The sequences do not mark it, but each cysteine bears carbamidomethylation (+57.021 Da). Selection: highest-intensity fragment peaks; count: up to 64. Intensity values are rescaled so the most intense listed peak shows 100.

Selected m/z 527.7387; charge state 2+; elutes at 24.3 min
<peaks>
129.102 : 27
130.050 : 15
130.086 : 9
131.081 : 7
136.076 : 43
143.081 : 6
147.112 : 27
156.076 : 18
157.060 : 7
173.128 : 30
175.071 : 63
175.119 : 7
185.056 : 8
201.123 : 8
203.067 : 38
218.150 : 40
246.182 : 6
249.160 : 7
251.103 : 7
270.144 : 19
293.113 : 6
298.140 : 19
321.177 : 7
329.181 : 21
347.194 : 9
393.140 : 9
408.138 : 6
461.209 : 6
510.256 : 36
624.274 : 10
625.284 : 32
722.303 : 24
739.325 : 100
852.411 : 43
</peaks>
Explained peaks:
- 147.112: y1 +K
- 218.150: y2 +A
- 347.194: y3 +E
- 510.256: y4 +Y
- 625.284: y5 +D
- 739.325: y6 +N
- 852.411: y7 +L
- 203.067: b2 +DS
- 129.102: y1-H2O
- 130.086: y1-NH3
- 201.123: y2-NH3
- 329.181: y3-H2O
- 722.303: y6-NH3
- 185.056: b2-H2O
- 298.140: b3-H2O
- 175.071: a2
- 293.113: internal YE
- 393.140: internal NDY
- 408.138: internal DYE
- 136.076: Y immonium
Sequences that fit:
1. DSLNDYEAK 99%
Molecular formula: C44H67N11O19
Precursor mass error: +1.3 ppm
Intensity explained: 79%
Cleavages seen: 7 of 8
Order not shown by the fragments: D1-S2

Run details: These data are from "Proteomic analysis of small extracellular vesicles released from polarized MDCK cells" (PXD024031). Sample organism: Canis lupus familiaris. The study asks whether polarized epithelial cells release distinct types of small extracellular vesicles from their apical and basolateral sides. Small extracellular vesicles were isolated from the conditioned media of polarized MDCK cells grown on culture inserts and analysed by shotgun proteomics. The sample: strain: MDCK; material: small extracellular vesicles (100,000 g pellet) from conditioned medium; medium: culture medium without fetal bovine serum. The digestion used trypsin. Data were collected on Q Exactive.